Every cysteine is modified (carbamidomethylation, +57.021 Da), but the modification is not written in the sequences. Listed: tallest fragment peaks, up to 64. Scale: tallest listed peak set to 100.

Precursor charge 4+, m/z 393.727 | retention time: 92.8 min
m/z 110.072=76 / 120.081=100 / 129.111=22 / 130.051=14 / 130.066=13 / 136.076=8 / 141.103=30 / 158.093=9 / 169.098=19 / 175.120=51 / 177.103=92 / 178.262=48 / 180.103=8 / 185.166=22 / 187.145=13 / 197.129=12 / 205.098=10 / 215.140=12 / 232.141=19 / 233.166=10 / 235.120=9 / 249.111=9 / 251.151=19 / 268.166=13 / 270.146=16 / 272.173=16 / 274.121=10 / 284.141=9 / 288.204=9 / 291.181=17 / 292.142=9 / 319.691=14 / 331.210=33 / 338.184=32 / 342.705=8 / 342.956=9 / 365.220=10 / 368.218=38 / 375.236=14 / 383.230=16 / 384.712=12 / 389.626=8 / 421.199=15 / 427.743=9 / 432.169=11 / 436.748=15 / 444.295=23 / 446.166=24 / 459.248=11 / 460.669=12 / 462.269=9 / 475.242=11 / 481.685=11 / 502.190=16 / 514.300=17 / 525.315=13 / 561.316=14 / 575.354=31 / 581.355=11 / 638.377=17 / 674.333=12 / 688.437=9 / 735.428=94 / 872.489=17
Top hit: GFPATIIHPGHIVGR, probability 99%
Mods: none
Monoisotopic mass: 1570.8732 Da
Cleavages seen: 9 of 14
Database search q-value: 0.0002
Order not fixed by the main ion series: G1-F2, P3-I7
Peak labels:
ion	m/z
y1	175.120
y2	232.141
y3	331.210
y4	444.295
y5	581.355
y5++	291.181
y6	638.377
y6++	319.691
y7	735.428
y7++	368.218
y8	872.489
y8++	436.748
y13++++	342.705
b2	205.098
y1-NH3	158.093
b3-H2O	284.141
a2	177.103
internal PA-CO	141.103
internal PA	169.098
internal TI-CO	187.145
internal TI-H2O	197.129
internal TI	215.140
internal HP	235.120
internal IH	251.151
internal PAT	270.146
internal HPG	292.142
internal PATI	383.230
internal PGHIVG	561.316
imm(H)	110.072
imm(F)	120.081
y13++++ M+1	342.956

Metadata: Organism: Rhizobium etli CFN 42. Conditions of this sample: strain: CFN42; material: bacteroids from root nodules; setting: symbiosis with Phaseolus vulgaris; time: 18 days post-inoculation. Proteolysis: trypsin. Run on LTQ, fragmented with HCD.